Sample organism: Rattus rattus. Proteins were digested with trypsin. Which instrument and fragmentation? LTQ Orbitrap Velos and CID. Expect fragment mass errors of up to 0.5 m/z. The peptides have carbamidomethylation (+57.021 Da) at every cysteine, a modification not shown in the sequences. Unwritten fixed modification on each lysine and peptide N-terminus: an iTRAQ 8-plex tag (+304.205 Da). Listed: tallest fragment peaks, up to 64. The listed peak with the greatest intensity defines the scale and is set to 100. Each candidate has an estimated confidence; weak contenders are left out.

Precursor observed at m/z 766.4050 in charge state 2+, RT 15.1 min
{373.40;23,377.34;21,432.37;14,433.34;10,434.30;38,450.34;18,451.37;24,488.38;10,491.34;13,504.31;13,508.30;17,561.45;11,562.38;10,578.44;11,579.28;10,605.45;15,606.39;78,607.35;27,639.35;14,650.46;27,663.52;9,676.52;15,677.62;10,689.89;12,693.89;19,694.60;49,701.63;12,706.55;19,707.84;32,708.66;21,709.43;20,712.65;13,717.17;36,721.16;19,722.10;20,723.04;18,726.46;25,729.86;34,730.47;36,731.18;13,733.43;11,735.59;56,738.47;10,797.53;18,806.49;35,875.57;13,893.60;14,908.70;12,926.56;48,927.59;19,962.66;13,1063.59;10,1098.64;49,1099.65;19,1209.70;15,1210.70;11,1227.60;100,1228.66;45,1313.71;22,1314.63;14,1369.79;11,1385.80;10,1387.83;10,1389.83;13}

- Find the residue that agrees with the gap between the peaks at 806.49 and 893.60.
  With a residue mass of 87.03, serine (S) matches the gap of 87.11.

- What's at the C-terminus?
  The residue is lysine (K).

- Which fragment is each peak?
  m/z 451.37: y1 +K
m/z 639.35: y3 +ST
m/z 726.46: y4 +S
m/z 797.53: y5 +A
m/z 926.56: y6 +E
m/z 1098.64: y8 +GD
m/z 434.30: b1 +E
m/z 491.34: b2 +G
m/z 606.39: b3 +D
m/z 735.59: b4 +E
m/z 806.49: b5 +A
m/z 893.60: b6 +S
m/z 1063.59: b8-H2O
m/z 578.44: a3
m/z 607.35: b3 M+1
m/z 927.59: y6 M+1
m/z 1099.65: y8 M+1

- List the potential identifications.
  EGDEASSTK
Posterior probability: 99%
Alternative assignments: none

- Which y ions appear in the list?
  y1, y3, y4, y5, y6 and y8.

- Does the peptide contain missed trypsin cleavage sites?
  Missed sites: 0.

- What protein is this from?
  Proline-rich coiled-coil 2C (Prrc2c, A0ABK0LXS5, Rattus norvegicus), residues 365 to 373; the same sequence is also encoded elsewhere (other genes: 1).

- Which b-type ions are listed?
  b1, b2, b3, b4, b5 and b6.